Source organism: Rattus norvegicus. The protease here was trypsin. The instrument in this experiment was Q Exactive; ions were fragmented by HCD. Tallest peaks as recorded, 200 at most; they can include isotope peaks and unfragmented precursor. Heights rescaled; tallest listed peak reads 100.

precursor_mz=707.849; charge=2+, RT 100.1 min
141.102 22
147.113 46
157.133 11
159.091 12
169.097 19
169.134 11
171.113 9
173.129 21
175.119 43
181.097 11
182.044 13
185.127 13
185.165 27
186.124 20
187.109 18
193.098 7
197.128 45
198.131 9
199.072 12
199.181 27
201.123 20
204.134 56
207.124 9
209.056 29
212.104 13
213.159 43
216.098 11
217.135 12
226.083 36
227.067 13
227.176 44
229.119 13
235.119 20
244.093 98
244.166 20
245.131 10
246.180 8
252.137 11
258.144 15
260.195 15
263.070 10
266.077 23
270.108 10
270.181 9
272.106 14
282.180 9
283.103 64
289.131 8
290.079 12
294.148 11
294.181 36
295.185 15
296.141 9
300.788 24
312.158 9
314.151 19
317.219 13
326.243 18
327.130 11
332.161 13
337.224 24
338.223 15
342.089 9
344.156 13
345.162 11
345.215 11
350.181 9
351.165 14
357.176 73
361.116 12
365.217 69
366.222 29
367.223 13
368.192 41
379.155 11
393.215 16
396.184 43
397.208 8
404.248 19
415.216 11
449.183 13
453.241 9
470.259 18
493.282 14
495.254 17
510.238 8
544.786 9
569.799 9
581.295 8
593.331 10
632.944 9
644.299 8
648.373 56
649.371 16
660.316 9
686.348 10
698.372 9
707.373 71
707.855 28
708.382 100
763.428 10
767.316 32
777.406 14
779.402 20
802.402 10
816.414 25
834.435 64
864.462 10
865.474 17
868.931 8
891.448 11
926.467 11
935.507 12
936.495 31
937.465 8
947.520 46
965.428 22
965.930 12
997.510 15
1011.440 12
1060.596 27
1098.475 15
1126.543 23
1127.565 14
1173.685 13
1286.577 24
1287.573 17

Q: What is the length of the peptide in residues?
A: Length: 12 residues.

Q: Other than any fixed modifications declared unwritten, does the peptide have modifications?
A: Yes, specifically carbamidomethylation on C2.

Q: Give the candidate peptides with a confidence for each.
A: KC(cam)EAFMPFSIGK (confident)

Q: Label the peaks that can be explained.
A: 147.113 = y1; 186.124 = y2-H2O; 187.109 = y2-NH3; 204.134 = y2; 272.106 = b2-NH3; 289.131 = b2; 317.219 = y3; 404.248 = y4; 648.373 = y6; 649.371 = y6 13C; 767.316 = b6; 779.402 = y7; 926.467 = y8; 997.510 = y9; 1011.440 = b8; 1098.475 = b9; 1126.543 = y10; 1286.577 = y11; 1287.573 = y11 13C

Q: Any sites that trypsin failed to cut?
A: 1: after K1.

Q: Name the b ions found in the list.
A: b2, b6, b8 and b9.

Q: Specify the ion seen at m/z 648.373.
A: The peak at m/z 648.373 is y6: the last 6 residues (PFSIGK), charge 1+.

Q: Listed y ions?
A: y1, y2, y3, y4, y6, y7, y8, y9, y10 and y11.